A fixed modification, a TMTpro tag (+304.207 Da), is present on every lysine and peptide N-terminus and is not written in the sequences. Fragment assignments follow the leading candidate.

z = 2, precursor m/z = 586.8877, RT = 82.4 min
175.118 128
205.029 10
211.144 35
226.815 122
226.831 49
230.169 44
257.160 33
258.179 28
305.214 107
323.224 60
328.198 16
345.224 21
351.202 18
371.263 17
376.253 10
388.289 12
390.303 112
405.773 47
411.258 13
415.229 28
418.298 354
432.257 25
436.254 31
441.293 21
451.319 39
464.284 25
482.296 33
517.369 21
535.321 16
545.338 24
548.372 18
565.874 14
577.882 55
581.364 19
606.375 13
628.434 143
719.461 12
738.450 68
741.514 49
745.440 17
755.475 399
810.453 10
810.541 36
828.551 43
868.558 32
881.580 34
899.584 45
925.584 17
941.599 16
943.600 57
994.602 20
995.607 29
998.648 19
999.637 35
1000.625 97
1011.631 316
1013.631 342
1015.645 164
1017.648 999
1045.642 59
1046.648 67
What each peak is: y1 175.118, y3 345.224, y4 432.257, y5 545.338, y7 755.475, b1 418.298, b3 628.434, b4 741.514, b5 828.551, b6 899.584, b7 998.648, y2-NH3 257.160, y3-NH3 328.198, y4-NH3 415.229, y7-NH3 738.450, b5-H2O 810.541, b6-H2O 881.580, a1 390.303, precursor-H2O(2+) 577.882, internal-PLLS 411.258, internal-PLLSA 482.296, internal-PLLSAV 581.364, tag ion 305.214
First choice: LPLLSAVR - 99%
Elemental formula: C48[13C]7H98N12[15N]2O13; Explained intensity: 38%; Bonds covered: 6 of 7

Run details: Protease for the digest: trypsin. Source instrument: Orbitrap Fusion Lumos.